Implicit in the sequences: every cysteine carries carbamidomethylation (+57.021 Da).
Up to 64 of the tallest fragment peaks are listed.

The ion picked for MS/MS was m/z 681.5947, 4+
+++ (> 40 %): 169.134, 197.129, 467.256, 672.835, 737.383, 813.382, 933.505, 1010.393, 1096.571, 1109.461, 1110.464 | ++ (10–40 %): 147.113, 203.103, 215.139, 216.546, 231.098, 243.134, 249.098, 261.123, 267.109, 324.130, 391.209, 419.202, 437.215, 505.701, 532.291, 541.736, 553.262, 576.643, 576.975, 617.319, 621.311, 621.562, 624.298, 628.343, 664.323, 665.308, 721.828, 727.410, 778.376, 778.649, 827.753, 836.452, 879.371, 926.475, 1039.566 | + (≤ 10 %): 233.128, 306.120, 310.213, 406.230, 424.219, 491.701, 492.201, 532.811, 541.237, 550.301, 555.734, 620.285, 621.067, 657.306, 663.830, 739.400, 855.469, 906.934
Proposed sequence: LEPAHPHLQGMSQEELAQVATHATK
Estimated probability: 90%
Mods: none | Mass error: -0.0 ppm | Share of listed intensity explained: 8% | Protein match: Peptidoglycan recognition protein 1 (PGLYRP2, E1BH94) | Position in protein: 361-385 | Neutral mass: 2722.350 Da
Peak annotations:
mz,ion
147.113,y1
215.139,a2
243.134,b2
621.067,y23^4
628.343,y6
727.410,y7
778.376,b14^2
827.753,y23^3
855.469,y8

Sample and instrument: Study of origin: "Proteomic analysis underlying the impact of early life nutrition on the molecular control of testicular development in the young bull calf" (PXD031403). The sample was obtained from Bos taurus. Conditions of this sample: material: testes parenchyma. Peptides were produced with trypsin as the protease. Fragmentation: HCD; instrument: Q Exactive.